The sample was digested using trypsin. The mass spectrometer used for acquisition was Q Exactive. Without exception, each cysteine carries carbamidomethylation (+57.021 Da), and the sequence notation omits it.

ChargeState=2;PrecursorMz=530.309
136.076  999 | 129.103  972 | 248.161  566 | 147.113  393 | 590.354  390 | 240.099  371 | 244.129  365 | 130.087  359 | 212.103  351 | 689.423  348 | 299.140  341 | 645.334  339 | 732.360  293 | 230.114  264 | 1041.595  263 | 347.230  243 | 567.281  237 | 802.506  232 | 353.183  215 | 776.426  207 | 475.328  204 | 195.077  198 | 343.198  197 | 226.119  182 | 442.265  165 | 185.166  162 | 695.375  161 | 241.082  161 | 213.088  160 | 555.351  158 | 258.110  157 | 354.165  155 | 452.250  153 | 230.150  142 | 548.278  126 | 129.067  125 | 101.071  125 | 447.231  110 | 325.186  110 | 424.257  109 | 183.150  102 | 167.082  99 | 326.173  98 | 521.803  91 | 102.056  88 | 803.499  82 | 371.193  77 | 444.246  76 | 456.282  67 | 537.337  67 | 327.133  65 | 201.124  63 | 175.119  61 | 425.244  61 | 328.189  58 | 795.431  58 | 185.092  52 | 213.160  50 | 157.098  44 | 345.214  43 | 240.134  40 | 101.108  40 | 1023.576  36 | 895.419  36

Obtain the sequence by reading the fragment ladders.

The neutral mass is 1058.603 Da for the 2+ precursor at m/z 530.309.

y series from the C-terminal end, starting value H2O + H+ (19.018):
y1 147.113: +128.095 = K
y2 248.161: +101.048 = T
y3 347.230: +99.069 = V
y4 475.328: +128.098 = K
y5 590.354: +115.026 = D
y6 689.423: +99.069 = V
y7 802.506: +113.083 = L/I
Subtracting the last y ion from MH+: 257.10 = a mass that would fit A + W, or E + Q

We read the b series from the N-terminus, starting from a proton (1.007):
b2 258.110: +257.103 = a mass that would fit A + W, or C(+57.02) + P, or E + Q
b3 371.193: +113.083 = L/I

Combined: <gap 257.103>LVDKVTK. These steps give only the mass of each gap. L = Leu or Ile.

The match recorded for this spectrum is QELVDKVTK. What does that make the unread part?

257.103 Da is QE, whose residues add up to 257.101.
Total: 1058.597 Da calculated, 1058.603 Da from the precursor.

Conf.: high
Peak identities: a1 at 101.071, immonium K at 101.108, immonium E at 102.056, y1-18 at 129.103, y1-17 at 130.087, y1 at 147.113, LV-28 internal at 185.166, VT internal at 201.124, LV internal at 213.160, a2 at 230.114, y2-18 at 230.150, b2-18 at 240.099, b2-17 at 241.082, DK internal at 244.129, y2 at 248.161, b2 at 258.110, LVD internal at 328.189, a3 at 343.198, y6(2+) at 345.214, y3 at 347.230, b3-18 at 353.183, b3-17 at 354.165, b3 at 371.193, VDKV internal at 442.265, DKVT internal at 444.246, b4-18 at 452.250, LVDK internal at 456.282, y4 at 475.328, b5-18 at 567.281, y5 at 590.354, y6 at 689.423, b6-18 at 695.375, b7-17 at 795.431, y7 at 802.506